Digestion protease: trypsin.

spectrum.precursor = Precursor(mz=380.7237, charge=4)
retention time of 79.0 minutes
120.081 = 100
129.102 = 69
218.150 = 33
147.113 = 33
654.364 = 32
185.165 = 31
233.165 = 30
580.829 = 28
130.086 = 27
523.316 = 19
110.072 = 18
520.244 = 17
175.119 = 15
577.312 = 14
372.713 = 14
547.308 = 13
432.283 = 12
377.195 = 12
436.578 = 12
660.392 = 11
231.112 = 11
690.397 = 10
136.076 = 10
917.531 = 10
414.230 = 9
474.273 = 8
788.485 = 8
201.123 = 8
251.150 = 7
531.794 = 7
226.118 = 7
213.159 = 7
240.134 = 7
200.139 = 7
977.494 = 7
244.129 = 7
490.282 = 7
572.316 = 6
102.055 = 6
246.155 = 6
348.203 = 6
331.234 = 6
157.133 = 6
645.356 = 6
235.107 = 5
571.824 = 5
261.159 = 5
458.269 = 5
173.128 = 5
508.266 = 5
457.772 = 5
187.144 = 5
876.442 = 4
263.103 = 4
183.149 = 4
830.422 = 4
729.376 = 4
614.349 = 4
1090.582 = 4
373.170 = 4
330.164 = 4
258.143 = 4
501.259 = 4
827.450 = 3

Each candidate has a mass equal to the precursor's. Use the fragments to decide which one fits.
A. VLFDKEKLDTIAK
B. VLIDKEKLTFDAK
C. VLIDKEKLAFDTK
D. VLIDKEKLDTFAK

A; VLFDKEKLDTIAK. The matched b and y ions number 14 for A, 6 for B, 5 for C and 6 for D.

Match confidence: 99%
What each peak is: 102.055 = Imm-E, 120.081 = Imm-F, 129.102 = y1-H2O, 130.086 = y1-NH3, 147.113 = y1, 185.165 = a2, 200.139 = y2-H2O, 201.123 = y2-NH3, 213.159 = b2, 218.150 = y2, 233.165 = internal LF-CO, 235.107 = internal FD-CO, 240.134 = internal KE-H2O, 244.129 = internal DK, 258.143 = internal KE, 261.159 = internal LF, 263.103 = internal FD, 330.164 = internal LDT, 331.234 = y3, 373.170 = internal DKE, 432.283 = y4, 436.578 = y11^3, 474.273 = y12^3, 520.244 = internal FDKE, 523.316 = y9^2, 547.308 = y5, 571.824 = y10-H2O^2, 572.316 = y10-NH3^2, 580.829 = y10^2, 645.356 = y11-H2O^2, 654.364 = y11^2, 660.392 = y6, 788.485 = y7, 917.531 = y8